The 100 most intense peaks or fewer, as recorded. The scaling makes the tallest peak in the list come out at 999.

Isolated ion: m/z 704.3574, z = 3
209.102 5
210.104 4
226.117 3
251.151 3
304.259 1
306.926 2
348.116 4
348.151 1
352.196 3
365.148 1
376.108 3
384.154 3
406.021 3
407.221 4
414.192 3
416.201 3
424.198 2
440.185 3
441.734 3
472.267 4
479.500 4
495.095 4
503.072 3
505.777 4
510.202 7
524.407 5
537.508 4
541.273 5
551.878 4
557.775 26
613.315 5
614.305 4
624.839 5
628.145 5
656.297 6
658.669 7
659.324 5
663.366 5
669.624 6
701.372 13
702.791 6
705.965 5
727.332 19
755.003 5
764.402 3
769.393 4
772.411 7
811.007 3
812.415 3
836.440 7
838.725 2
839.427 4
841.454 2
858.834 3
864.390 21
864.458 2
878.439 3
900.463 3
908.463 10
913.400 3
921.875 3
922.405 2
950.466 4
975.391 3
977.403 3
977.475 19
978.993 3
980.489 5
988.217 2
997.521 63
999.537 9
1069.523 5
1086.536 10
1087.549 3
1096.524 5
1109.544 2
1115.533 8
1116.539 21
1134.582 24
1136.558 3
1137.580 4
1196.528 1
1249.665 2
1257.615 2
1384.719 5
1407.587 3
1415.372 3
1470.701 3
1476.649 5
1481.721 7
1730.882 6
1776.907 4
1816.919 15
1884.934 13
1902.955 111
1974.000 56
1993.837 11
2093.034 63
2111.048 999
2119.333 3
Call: HASSGSTVHIHPQAAPVVC[Carbamidomethyl]R [0.90]
Formula: C89H143N31O27S; Calculated mass: 2110.0490 Da; Precursor error: +0.6 ppm; Share of listed intensity explained: 80%; Cleavages seen: 14 of 19; From protein: E3 ubiquitin-protein ligase HUWE1 (Huwe1, Q7TMY8); Location: 3315-3334; Species: Mus musculus; Order taken from the database: S4-G5, S6-V8, P16-V17, C19-R20
Assigned peaks:
ion	m/z
y6	701.372
y7 +A	772.411
y8 +Q	900.463
y9 +P	997.521
y10 +H	1134.582
y12 +HI	1384.719
y15 2+ +STV	836.440
y17 2+ +SG	908.463
y18 +S	1902.955
y19 +A	1974.000
y19 3+	658.669
b2 +HA	209.102
b5 +SSG	440.185
b8 +STV	727.332
b9 +H	864.390
b10 +I	977.475
b11 2+ +H	557.775
b15	1481.721
b17 2+ +PV	839.427
b18 +V	1776.907
y5-NH3	613.315
y9-NH3	980.489
y18-H2O	1884.934
y19-NH3 2+	978.993
b4-H2O	365.148
b11-H2O	1096.524
prec	2111.048

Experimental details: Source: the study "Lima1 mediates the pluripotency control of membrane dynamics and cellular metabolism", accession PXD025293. Taxon: Mus musculus. Recorded for this sample: treatment: proximity-dependent biotinylation of Lima1 interactors; extract: anti-biotin antibody enrichment of biotinylated peptides. Digestion protease: trypsin. The spectra were recorded on timsTOF Pro. Fragment m/z values are singly charged equivalents where a charge could be assigned, and as recorded otherwise.